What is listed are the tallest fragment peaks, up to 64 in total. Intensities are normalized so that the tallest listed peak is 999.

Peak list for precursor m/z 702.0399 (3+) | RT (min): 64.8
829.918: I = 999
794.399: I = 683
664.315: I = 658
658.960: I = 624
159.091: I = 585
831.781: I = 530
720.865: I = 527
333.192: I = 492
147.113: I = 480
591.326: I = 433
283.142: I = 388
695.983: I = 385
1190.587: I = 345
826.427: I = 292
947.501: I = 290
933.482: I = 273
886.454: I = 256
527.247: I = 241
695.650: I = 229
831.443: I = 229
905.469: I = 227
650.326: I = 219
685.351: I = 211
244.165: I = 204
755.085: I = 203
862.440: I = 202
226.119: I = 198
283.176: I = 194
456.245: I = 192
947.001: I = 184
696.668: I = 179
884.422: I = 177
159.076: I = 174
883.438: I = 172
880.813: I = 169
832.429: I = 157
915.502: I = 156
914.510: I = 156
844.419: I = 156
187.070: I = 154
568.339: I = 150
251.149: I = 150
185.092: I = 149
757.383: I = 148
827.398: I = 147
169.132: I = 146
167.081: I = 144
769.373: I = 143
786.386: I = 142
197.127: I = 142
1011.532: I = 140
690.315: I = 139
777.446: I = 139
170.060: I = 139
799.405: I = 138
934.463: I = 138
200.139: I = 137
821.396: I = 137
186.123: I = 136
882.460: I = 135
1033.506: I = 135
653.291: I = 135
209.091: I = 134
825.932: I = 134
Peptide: RGYLTPSSAQEHLFAIWK
Estimated confidence: 0.99
Mods: none
Chemical formula: C98H146N26O26
Monoisotopic mass: 2103.0902 Da
Precursor mass error: +3.7 ppm
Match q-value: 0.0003
Organism: Mus musculus
Order taken from the database: R1-T5, P6-S8, Q10-E11
Peak assignments: y1 147.113; y2 333.192; b5 591.326; b8 862.440; b9 933.482; b11 1190.587; b12++ 664.315; b13++ 720.865; b14++ 794.399; b15++ 829.918; b16++ 886.454; y14-NH3++ 799.405; b15-NH3++ 821.396; SA internal 159.076; PS-H2O internal 167.081; PS internal 185.092; HL internal 251.149; imm. W 159.091

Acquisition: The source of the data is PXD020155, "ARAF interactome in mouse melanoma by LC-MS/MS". Organism(s): Mus musculus. Conditions of this sample: strain: NRAS-mutated mouse melanoma cells; material: cultured melanoma cells; medium: HAM F-12 with 10% fetal bovine serum; extract: anti-ARAF immunoprecipitation, on-bead tryptic digest. Proteins were subjected to digestion with trypsin. Instrument: Q Exactive HF-X, HCD.